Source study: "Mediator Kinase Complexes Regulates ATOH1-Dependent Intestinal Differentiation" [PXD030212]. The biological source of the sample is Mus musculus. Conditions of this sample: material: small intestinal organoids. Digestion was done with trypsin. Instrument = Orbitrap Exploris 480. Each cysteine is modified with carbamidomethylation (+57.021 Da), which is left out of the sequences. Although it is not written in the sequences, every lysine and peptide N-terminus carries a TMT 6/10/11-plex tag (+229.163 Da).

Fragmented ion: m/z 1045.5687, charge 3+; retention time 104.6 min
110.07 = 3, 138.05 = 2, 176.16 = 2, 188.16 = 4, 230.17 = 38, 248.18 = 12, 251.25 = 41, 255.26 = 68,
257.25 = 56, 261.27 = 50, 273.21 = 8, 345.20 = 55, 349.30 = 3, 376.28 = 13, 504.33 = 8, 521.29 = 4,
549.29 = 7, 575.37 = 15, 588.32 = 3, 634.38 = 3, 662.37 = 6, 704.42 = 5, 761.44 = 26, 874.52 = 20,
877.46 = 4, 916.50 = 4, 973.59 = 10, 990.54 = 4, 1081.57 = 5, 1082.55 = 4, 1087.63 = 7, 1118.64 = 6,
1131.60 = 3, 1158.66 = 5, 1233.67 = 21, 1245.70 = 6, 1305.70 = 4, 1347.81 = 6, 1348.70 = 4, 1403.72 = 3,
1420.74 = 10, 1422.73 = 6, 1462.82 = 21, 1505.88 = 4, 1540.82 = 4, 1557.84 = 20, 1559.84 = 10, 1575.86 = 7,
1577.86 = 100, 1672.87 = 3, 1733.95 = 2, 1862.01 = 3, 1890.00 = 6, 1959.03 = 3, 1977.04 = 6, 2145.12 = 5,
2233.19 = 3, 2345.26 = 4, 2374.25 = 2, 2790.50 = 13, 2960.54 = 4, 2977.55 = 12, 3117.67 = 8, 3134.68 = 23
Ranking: {"N[Deamidated]GFIQSLKDDPSQSANVLGEAQK": "secure, 99%"}
Modifications: deamidation on N1
Elemental formula: C128[13C]12H227N32[15N]3O45
Monoisotopic mass: 3133.6864 Da
Explained intensity: 57%
Backbone bonds with an ion: 19 of 22
Neutral mass: 3133.684 Da
What each peak is: y1 376.28 | y2 504.33 | y3 575.37 | y4 704.42 | y5 761.44 | y6 874.52 | y7 973.59 | y8 1087.63 | y9 1158.66 | y10 1245.70 | y13 1557.84 | y14 1672.87 | y18 2345.26 | y22 2790.50 | b1 345.20 | b3 549.29 | b4 662.37 | b6 877.46 | b7 990.54 | b8 1347.81 | b9 1462.82 | b10 1577.86 | b13 1890.00 | b14 1977.04 | b16 2+ 1081.57 | b18 2374.25 | y13-NH3 1540.82 | b10-H2O 1559.84 | b14-H2O 1959.03 | a3 521.29 | a4 634.38 | a13 1862.01 | precursor 3134.68 | KDD internal 588.32 | whole tag 230.17